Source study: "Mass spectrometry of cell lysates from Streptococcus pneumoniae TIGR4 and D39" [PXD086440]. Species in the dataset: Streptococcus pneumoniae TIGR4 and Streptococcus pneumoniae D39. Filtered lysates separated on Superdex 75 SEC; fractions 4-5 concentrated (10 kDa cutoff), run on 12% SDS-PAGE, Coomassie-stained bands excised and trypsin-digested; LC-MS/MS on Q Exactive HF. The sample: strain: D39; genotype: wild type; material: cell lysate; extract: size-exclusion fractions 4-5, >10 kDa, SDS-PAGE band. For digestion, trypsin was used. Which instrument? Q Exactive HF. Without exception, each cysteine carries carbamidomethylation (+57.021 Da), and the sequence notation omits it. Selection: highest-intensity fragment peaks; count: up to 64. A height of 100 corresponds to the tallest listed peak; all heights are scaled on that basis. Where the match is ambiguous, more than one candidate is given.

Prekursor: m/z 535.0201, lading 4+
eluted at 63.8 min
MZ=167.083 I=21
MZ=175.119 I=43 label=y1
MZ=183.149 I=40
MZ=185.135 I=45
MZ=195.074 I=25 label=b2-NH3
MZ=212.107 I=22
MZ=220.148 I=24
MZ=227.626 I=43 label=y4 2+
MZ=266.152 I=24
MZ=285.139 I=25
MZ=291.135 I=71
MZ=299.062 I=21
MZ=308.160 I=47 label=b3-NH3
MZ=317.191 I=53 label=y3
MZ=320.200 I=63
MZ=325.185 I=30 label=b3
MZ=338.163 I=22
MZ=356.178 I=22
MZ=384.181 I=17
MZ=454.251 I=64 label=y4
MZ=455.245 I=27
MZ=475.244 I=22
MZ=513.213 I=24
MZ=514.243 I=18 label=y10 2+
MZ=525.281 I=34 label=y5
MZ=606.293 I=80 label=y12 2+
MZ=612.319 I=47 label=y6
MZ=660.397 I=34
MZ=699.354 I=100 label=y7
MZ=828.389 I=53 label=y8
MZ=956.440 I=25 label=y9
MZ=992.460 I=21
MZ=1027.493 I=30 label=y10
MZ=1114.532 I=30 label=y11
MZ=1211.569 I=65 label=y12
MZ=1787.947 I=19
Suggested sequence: NPIVFAFHPSAQESSAHAAR
Probability: 99%
Formula: C95H141N29O28; Calculated mass: 2136.0501 Da; Bonds covered: 12 of 19; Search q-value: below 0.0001; Protein match: Aldehyde-alcohol dehydrogenase (adhE, A0A0H2ZM56); Residues: 143-162; Protein's organism: Streptococcus pneumoniae; Measured neutral mass: 2136.051 Da; Residues the ladder does not order: N1-I3, V4-H8